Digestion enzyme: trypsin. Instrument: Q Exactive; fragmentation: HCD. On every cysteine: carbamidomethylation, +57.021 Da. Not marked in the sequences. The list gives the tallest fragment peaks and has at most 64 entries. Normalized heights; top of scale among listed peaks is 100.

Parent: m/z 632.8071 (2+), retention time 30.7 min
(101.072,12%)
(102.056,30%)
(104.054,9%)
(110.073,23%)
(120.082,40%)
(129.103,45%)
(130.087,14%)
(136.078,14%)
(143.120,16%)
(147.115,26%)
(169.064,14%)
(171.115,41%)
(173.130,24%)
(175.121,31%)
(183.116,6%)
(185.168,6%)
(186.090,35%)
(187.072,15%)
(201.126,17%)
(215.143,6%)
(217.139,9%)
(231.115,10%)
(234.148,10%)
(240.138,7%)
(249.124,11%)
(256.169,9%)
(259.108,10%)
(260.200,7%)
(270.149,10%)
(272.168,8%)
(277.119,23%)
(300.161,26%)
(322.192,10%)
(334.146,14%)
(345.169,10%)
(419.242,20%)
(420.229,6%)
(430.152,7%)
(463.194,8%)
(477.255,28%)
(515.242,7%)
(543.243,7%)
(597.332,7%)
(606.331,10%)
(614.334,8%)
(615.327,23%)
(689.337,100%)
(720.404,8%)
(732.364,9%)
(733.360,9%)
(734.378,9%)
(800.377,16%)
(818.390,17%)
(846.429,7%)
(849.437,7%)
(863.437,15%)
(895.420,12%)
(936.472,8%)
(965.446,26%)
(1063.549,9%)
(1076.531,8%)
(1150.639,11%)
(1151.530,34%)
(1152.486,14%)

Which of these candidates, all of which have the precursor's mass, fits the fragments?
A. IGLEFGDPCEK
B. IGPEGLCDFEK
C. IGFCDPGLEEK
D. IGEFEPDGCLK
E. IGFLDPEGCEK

Candidate D. Compare the matched b and y ions: 3 for A, 2 for B, 2 for C, 9 for D and 2 for E.

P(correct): 99%
Matched peaks: 102.06 (imm E) | 120.08 (imm F) | 129.10 (y1-H2O+) | 130.09 (y1-NH3+) | 143.12 (a2+) | 147.12 (y1+) | 171.12 (b2+) | 260.20 (y2+) | 272.17 (a3+) | 300.16 (b3+) | 334.15 (internal GEF) | 345.17 (y6++) | 420.23 (y3+) | 477.26 (y4+) | 689.34 (y6+) | 800.38 (y7-H2O+) | 818.39 (y7+) | 965.45 (y8+) | 1151.53 (y10+)